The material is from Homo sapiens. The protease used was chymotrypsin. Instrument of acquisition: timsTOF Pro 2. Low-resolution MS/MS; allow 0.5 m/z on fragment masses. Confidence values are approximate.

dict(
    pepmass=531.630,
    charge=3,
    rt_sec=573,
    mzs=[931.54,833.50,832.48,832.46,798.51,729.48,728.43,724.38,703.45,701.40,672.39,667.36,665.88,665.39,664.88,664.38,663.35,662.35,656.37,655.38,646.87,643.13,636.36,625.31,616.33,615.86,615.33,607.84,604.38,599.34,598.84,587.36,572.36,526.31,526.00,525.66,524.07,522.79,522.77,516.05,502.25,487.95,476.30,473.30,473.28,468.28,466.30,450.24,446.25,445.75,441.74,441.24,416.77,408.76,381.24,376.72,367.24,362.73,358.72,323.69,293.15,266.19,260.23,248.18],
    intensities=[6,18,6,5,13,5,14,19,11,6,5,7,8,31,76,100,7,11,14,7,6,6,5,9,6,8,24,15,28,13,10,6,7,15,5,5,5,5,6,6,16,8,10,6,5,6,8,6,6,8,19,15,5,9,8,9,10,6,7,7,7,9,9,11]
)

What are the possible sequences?
HKPGGGQVEVKSEKL (prob. 99%)

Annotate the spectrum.
260.23: y2; 476.30: y4; 604.38: y5; 703.45: y6; 832.48: y7; 416.77: y7^2+; 931.54: y8; 466.30: y8^2+; 615.86: y12^2+; 664.38: y13^2+; 728.43: y14^2+; 266.19: b2; 662.35: b7; 381.24: b8^2+; 445.75: b9^2+; 667.36: b13^2+; 248.18: b2-18